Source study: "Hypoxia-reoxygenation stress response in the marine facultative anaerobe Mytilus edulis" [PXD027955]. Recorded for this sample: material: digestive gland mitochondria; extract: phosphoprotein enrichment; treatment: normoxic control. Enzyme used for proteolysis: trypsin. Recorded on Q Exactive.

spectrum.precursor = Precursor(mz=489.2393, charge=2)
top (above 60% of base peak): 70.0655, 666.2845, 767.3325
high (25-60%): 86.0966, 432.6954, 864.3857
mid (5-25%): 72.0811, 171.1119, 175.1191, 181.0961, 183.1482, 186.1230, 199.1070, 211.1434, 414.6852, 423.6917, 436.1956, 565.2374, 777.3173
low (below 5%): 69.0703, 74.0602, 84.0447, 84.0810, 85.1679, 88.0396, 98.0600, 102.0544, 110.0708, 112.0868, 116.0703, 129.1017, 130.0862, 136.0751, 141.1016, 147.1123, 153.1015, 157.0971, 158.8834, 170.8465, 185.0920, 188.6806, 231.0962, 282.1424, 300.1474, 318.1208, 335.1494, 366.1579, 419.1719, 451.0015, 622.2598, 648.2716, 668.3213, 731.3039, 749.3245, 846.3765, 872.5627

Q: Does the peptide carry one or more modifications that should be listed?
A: Yes, it has carbamidomethylation on C7.

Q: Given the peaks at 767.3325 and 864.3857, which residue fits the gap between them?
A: The match is proline (P): gap 97.0532, residue mass 97.0528.

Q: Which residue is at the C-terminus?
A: Arginine, i.e. R.

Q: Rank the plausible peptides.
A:
1. IPTTETC[+57.0215]R (confident)

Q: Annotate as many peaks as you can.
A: 70.0655 [imm P]; 74.0602 [imm T]; 84.0447 [imm E-H2O]; 86.0966 [imm L/I]; 102.0544 [imm E]; 112.0868 [imm R-NH3]; 171.1119 [internal-PT-CO]; 175.1191 [y1]; 181.0961 [internal-PT-H2O]; 183.1482 [a2]; 199.1070 [internal-PT]; 211.1434 [b2]; 231.0962 [internal-TE]; 318.1208 [y2-NH3]; 335.1494 [y2]; 419.1719 [y3-NH3]; 423.6917 [y7-H2O++]; 432.6954 [y7++]; 436.1956 [y3]; 565.2374 [y4]; 648.2716 [y5-H2O]; 666.2845 [y5]; 749.3245 [y6-H2O]; 767.3325 [y6]; 846.3765 [y7-H2O]; 864.3857 [y7]

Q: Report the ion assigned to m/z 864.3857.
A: For m/z 864.3857, the assignment is y7: the last 7 residues (PTTETCR), charge 1+.

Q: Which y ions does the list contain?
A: y1, y2, y3, y4, y5, y6 and y7.

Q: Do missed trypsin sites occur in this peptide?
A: No site was missed.

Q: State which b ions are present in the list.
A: b2.